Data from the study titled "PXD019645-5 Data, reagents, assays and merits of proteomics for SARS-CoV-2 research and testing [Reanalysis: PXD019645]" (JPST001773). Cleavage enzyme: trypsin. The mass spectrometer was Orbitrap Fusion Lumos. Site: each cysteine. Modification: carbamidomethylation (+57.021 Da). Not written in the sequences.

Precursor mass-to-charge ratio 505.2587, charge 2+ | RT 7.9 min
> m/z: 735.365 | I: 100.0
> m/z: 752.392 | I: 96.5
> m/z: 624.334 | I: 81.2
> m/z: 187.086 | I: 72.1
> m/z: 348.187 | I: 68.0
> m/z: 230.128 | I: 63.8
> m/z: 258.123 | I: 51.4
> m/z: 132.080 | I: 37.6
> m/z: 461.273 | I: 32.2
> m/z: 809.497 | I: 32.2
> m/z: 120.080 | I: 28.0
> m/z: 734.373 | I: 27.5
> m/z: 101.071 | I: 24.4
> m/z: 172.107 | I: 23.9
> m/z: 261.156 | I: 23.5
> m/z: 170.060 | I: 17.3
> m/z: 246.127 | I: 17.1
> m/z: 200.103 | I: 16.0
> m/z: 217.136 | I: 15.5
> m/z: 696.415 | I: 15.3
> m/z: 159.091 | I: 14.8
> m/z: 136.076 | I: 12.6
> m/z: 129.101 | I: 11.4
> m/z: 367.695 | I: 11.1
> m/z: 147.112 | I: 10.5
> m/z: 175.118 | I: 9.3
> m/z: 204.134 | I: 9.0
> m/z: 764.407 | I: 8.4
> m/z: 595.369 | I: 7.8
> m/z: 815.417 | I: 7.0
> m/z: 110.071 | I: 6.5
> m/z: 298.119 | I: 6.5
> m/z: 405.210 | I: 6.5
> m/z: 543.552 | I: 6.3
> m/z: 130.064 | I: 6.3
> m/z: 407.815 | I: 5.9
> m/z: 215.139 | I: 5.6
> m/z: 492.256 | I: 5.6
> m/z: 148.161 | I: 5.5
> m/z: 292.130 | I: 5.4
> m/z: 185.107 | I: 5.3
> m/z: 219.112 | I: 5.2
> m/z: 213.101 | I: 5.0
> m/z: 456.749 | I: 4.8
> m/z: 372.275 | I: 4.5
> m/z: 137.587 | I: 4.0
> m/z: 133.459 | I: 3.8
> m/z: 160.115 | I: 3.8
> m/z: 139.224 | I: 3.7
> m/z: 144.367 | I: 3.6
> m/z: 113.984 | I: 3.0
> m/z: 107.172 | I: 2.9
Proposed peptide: AWQYLSGGK
Confidence: 99%
Elemental formula: C47H68N12O13
Theoretical neutral mass: 1008.5029 Da
Matched intensity: 59%
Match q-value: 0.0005
Precursor neutral mass: 1008.503 Da
Order not shown by the fragments: A1-W2
Peak labels: {"y7-17": 735.37, "y7": 752.39, "y6": 624.33, "y4": 348.19, "a2": 230.13, "b2": 258.12, "y5": 461.27, "imm(Q)": 101.07, "y3": 261.16, "imm(W)": 159.09, "imm(Y)": 136.08, "y1-18": 129.10, "y7-18^2+": 367.70, "y1": 147.11, "y2": 204.13, "int(QYL)": 405.21, "int(QY)": 292.13}